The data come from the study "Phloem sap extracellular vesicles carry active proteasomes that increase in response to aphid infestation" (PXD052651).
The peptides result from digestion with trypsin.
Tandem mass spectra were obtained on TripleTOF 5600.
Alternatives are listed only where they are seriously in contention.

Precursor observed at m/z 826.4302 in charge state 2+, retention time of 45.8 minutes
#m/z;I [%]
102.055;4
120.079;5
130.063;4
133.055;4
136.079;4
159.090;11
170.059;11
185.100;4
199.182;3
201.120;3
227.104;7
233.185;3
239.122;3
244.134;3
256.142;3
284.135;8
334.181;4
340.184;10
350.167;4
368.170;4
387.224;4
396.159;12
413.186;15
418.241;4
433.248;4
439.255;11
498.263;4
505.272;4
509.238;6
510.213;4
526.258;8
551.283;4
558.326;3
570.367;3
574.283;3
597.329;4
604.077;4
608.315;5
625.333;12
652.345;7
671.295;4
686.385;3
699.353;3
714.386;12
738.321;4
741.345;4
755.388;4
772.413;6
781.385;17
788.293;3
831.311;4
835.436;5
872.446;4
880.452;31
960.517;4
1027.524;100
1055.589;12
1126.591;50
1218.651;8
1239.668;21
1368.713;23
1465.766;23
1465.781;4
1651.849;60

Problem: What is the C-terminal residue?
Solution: Arginine, symbol R.

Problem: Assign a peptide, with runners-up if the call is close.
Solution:
1. WPELVFVEFSTAAR - 0.99

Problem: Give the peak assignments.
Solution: 102.055 = imm. E; 120.079 = imm. F; 159.090 = imm. W; 227.104 = int. PE; 256.142 = a2; 284.135 = b2; 340.184 = int. PEL; 413.186 = b3; 418.241 = y4; 439.255 = int. PELV; 505.272 = y5; 526.258 = b4; 625.333 = b5; 652.345 = y6; 772.413 = b6; 781.385 = y7; 880.452 = y8; 1027.524 = y9; 1126.591 = y10; 1239.668 = y11; 1368.713 = y12; 1465.766 = y13; 1651.849 = prec

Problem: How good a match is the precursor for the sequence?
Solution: Computed m/z 826.4276, giving +3.2 ppm error.

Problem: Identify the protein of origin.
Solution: Protease inhibitor protein (E5676_scaffold434G001250, A0A5A7U4U0), residues 12 to 25.

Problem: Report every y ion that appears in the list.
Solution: y4, y5, y6, y7, y8, y9, y10, y11, y12 and y13.

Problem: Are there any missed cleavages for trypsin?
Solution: The peptide contains none.